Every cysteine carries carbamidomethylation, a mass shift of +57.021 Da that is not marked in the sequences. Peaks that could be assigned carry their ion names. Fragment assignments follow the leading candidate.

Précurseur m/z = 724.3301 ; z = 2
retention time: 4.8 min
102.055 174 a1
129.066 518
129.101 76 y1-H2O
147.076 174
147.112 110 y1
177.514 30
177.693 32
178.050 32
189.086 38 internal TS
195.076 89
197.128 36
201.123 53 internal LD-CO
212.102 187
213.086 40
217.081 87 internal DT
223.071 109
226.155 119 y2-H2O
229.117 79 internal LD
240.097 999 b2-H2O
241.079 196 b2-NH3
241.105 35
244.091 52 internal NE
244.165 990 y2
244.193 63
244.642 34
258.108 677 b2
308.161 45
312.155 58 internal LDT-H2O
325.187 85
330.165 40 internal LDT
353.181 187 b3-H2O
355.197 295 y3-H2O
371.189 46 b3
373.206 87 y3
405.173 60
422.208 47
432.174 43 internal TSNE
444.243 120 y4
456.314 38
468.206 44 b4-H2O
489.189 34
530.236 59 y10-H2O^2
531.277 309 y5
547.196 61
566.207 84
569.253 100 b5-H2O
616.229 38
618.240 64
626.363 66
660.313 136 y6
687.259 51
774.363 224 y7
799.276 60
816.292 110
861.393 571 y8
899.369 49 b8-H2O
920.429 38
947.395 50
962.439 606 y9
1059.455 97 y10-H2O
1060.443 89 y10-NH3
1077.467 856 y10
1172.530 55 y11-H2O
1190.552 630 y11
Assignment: EQLDTSNESAEPK
Chance of being right: 99%
Mods: none
Mass error: -1.2 ppm
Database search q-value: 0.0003
Observed mass: 1446.646 Da

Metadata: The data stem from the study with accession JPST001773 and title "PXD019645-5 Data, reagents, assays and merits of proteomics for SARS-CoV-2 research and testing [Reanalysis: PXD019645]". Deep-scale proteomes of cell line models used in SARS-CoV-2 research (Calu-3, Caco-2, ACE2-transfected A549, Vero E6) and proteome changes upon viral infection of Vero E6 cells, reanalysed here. Protein digestion was performed with trypsin. Instrument of acquisition: Orbitrap Fusion Lumos.